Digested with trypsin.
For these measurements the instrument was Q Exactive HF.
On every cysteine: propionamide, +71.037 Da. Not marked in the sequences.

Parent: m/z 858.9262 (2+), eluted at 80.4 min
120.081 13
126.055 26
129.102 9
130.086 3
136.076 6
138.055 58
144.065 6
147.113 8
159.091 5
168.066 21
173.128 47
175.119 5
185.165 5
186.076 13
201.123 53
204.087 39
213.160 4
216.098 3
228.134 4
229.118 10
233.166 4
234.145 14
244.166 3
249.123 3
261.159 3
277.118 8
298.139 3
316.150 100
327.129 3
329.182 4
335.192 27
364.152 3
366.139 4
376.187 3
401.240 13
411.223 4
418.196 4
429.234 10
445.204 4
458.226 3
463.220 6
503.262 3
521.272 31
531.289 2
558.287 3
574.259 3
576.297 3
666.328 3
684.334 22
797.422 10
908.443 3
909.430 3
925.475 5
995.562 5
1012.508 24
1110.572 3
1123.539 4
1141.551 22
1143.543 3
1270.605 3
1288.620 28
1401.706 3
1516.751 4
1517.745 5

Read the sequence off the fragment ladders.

A neutral mass of 1715.838 Da follows from the precursor at m/z 858.9262 with charge 2+.

The y ladder begins at 19.018 (water plus a proton) and is read from the C-terminus:
y1 147.113: +128.095 = K
y2 234.145: +87.032 = S
y3 335.192: +101.047 = T
y4 521.272: +186.080 = W
y5 684.334: +163.062 = Y
y6 797.422: +113.088 = L/I
y7 925.475: +128.053 = Q
y8 1012.508: +87.033 = S
y9 1141.551: +129.043 = E
y10 1288.620: +147.069 = F
y11 1401.706: +113.086 = L/I
Step from the last y ion to MH+: 315.14 = a gap that could be E + W

Series: b; read from: N-terminus; start: a proton (1.007):
b2 201.123: +200.116 = a gap that could be L/I + S, or T + V
b3 316.150: +115.027 = D
b4 429.234: +113.084 = L/I
b5 576.297: +147.063 = F

The steps fix [gap 200.116]DLFESQLYWTSK, where a mass stands for residues that they leave open. Each L may be isoleucine.

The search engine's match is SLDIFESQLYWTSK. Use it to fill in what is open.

- SL: calculated 200.116, observed 200.116
The peptide's calculated mass is 1715.841 Da.

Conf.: 0.99
Labelled peaks: 147.11: y(1), 234.15: y(2), 335.19: y(3), 521.27: y(4), 684.33: y(5), 797.42: y(6), 925.48: y(7), 1012.51: y(8), 1141.55: y(9), 1288.62: y(10), 1401.71: y(11), 201.12: b(2), 316.15: b(3), 429.23: b(4), 576.30: b(5), 129.10: y(1)-H2O, 130.09: y(1)-NH3, 503.26: y(4)-H2O, 666.33: y(5)-H2O, 908.44: y(7)-NH3, 1123.54: y(9)-H2O, 1270.61: y(10)-H2O, 298.14: b(3)-H2O, 411.22: b(4)-H2O, 558.29: b(5)-H2O, 173.13: a(2), 401.24: a(4), 216.10: internal SQ, 229.12: internal LD, 233.17: internal IF-CO, 249.12: internal FE-CO, 261.16: internal IF, 277.12: internal FE, 329.18: internal SQL, 364.15: internal FES, 376.19: internal DIF, 458.23: internal ESQL, 120.08: imm. F, 136.08: imm. Y, 159.09: imm. W